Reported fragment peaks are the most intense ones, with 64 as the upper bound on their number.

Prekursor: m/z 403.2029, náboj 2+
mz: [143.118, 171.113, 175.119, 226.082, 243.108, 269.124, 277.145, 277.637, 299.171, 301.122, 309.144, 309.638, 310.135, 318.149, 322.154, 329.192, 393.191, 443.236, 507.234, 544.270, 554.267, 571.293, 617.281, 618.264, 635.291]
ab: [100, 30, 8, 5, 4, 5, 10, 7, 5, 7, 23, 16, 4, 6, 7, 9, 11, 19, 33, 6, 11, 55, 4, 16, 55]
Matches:
1) AVQNAM[+15.9949]R | secure
Modifications: oxidation on M6
Formula: C31H56N12O11S
Share of listed intensity explained: 82%
Bond coverage: 5 of 6
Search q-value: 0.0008
Neutral mass: 804.391 Da
Peak identities:
143.118,a2
171.113,b2
175.119,y1
243.108,internal QN
299.171,b3
309.638,y5-NH3++
318.149,y5++
322.154,y2
329.192,y3-CH4SO
393.191,y3
443.236,y4-CH4SO
507.234,y4
571.293,y5-CH4SO
618.264,y5-NH3
635.291,y5

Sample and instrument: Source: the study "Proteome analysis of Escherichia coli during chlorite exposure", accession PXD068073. Material from Escherichia coli was analysed. Digestion was done with trypsin. Acquired on Orbitrap Astral.